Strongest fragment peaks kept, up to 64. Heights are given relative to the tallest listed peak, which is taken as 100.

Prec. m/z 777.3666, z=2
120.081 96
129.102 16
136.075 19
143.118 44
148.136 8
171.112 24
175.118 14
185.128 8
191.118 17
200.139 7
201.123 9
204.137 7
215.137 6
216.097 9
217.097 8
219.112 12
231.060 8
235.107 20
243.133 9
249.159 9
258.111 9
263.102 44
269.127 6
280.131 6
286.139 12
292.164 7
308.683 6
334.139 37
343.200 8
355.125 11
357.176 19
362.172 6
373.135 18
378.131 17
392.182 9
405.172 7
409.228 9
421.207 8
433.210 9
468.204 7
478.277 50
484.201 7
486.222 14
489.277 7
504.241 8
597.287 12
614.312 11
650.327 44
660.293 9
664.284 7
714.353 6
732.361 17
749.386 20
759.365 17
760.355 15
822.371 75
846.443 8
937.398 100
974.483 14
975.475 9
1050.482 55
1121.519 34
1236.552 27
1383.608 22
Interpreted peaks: 175.118 y1 +R | 478.277 y4 +GFV | 650.327 y6 +GD | 822.371 y8 +GD | 937.398 y9 +D | 1050.482 y10 +L | 1121.519 y11 +A | 1236.552 y12 +D | 1383.608 y13 +F | 171.112 b2 +AV | 433.210 b4 +FD | 504.241 b5 +A | 732.361 b7 +LD | 714.353 b7-H2O | 143.118 a2 | 185.128 AL internal | 235.107 FD-CO internal | 263.102 FD internal | 286.139 LDG internal | 334.139 FDA internal | 357.176 ALDG internal | 362.172 VFD internal | 120.081 imm(F)
ID: AVFDALDGDGDGFVR [0.99]
PTMs: none | Molecular formula: C68H100N18O24 | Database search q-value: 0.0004 | Stretches of unproven order: A1-V2, G8-D9, G10-D11, G12-V14

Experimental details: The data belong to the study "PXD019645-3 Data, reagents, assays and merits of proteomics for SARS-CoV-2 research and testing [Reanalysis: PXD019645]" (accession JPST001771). Sample details: material: cells. Peptides were produced with trypsin as the protease. Instrument | Orbitrap Fusion Lumos.